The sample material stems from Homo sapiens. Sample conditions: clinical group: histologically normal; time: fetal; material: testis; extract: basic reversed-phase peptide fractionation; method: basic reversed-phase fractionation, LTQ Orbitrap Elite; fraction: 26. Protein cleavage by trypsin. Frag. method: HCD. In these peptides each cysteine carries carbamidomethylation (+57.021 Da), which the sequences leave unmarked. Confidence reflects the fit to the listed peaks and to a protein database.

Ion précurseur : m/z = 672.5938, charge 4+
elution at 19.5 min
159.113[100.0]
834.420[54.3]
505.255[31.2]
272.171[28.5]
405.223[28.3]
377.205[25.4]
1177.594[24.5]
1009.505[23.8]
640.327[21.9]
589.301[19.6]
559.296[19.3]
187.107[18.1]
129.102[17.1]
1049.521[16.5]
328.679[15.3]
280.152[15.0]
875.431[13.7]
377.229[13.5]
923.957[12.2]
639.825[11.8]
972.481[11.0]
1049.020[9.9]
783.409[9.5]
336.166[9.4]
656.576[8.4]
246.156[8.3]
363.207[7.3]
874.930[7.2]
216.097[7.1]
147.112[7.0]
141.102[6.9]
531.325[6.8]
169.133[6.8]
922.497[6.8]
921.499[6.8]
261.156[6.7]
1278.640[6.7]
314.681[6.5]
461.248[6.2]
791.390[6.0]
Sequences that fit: {"SVPVAHPGPPPASSQTPAPEHDKAANK": "strong"}
Modified residues: none | Molecular formula: C117H183N35O38 | Error: -0.1 ppm | Intensity explained: 69% | From protein: Capping protein-inhibiting regulator of actin dynamics (CRACD, Q6ZU35) | Protein's organism: Homo sapiens | Neutral mass: 2686.346 Da | Order not fixed by the main ion series: S1-V2, P3-H6, P7-P10, P11-Q15, P17-A18, P19-E20, H21-D22, K23-A25
Peak assignments: 159.113 -> a2 | 834.420 -> y25^3 | 505.255 -> y9^2 | 405.223 -> internal PVAH | 1177.594 -> y11 | 1009.505 -> y9 | 589.301 -> y11^2 | 559.296 -> internal PVAHPG | 187.107 -> b2 | 129.102 -> y1-H2O | 1049.521 -> y21^2 M+1 | 875.431 -> y17^2 M+1 | 639.825 -> y12^2 | 1049.020 -> y21^2 | 783.409 -> y7 | 874.930 -> y17^2 | 216.097 -> internal SQ | 147.112 -> y1 | 531.325 -> y5 | 922.497 -> b10-H2O M+1 | 921.499 -> b10-H2O | 261.156 -> y2 | 1278.640 -> y12 | 461.248 -> b10-H2O^2